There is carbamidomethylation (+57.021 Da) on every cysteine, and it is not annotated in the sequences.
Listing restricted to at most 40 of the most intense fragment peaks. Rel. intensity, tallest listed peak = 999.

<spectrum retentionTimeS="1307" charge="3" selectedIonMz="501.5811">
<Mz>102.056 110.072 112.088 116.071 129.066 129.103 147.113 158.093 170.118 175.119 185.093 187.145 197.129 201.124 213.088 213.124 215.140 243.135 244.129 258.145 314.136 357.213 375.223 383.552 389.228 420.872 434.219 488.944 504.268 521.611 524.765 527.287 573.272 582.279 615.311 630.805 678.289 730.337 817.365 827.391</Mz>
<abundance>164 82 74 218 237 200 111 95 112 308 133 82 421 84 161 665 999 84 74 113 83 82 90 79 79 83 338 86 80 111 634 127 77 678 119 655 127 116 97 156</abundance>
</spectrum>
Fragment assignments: 175.119 [y1+ +R]; 434.219 [y3+ +QM]; 678.289 [y5+ +ED]; 524.765 [y8++ +TLR]; 582.279 [y9++ +D]; 630.805 [y10++ +P]; 420.872 [y10+++]; 243.135 [b2+ +EI]; 158.093 [y1-NH3+]; 817.365 [y6-NH3+]; 573.272 [y9-H2O++]; 102.056 [a1+]; 215.140 [a2+]; 185.093 [int(PD-CO)]; 213.088 [int(PD)]; 314.136 [int(PDT)]; 112.088 [immonium R-NH3]
ID: EIPDTLREDQMR [99%]
Formula: C61H103N19O23S | Matched intensity: 58% | Protein: N-myc-interactor (NMI, Q13287) | Protein positions: 163-174 | Organism: Homo sapiens | Neutral mass: 1501.721 Da | Order taken from the database: E1-I2, T5-R7, E8-D9, Q10-M11

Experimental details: This sample is of Homo sapiens origin. Sample conditions: strain: EBV-transformed B-lymphoblastoid cell line; material: cells; medium: RPMI with 10% fetal calf serum; extract: HLA-DQ bound peptides, anti-DQ affinity purification and acid elution; method: nano-LC C18, Q Exactive data-dependent acquisition, positive mode. The fragments were produced by HCD.